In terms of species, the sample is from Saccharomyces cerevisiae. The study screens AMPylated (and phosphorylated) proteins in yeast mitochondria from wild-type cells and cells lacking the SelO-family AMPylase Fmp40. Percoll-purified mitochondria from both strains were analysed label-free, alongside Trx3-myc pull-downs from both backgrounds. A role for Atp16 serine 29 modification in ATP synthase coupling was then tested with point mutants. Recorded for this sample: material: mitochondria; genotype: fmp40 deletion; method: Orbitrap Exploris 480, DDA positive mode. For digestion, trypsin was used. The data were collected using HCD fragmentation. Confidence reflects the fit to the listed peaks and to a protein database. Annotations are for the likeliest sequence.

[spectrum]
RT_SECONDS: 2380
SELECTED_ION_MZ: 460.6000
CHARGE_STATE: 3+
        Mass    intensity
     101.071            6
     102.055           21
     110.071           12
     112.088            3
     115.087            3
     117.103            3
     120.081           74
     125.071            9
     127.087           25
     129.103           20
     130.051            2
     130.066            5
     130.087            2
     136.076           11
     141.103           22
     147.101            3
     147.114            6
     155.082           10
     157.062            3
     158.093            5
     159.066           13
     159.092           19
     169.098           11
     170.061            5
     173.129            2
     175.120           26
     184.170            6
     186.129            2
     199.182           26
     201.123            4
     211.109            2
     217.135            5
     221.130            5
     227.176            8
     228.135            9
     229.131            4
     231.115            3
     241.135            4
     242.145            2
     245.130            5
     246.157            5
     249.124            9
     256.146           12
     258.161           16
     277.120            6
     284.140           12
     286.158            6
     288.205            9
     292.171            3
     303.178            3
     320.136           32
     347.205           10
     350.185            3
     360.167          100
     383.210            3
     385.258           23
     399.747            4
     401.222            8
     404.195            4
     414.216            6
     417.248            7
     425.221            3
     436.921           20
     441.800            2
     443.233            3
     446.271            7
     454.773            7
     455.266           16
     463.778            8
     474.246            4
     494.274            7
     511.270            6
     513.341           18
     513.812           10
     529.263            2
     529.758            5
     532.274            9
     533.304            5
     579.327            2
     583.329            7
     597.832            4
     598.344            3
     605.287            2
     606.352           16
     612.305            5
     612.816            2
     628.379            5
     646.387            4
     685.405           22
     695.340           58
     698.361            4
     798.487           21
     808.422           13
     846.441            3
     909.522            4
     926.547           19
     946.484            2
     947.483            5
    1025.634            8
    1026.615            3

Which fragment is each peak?
imm. Q = 101.07 | imm. R-NH3 = 112.09 | a2 = 141.10 | y1-NH3 = 158.09 | imm. W = 159.09 | b2 = 169.10 | y1 = 175.12 | y2 = 288.21 | int PWV = 383.21 | y3 = 385.26 | y7++ = 399.75 | int WVQ = 414.22 | y11+++ = 436.92 | y8-H2O++ = 454.77 | y8-NH3++ = 455.27 | y8++ = 463.78 | int PWVQ = 511.27 | y10-NH3++ = 597.83 | y10++ = 606.35 | y5 = 628.38 | y6 = 685.41 | y7 = 798.49 | y8-NH3 = 909.52 | y8 = 926.55

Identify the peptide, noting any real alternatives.
APWVQLGDKPIR
How sure: very strong, 99%
Other contenders: none
Further peaks fit a co-eluting peptide: LLYDEIR (2+), giving b2 = 227.18 | y3 = 417.25 | y4 = 532.27 | y5 = 695.34 | y6 = 808.42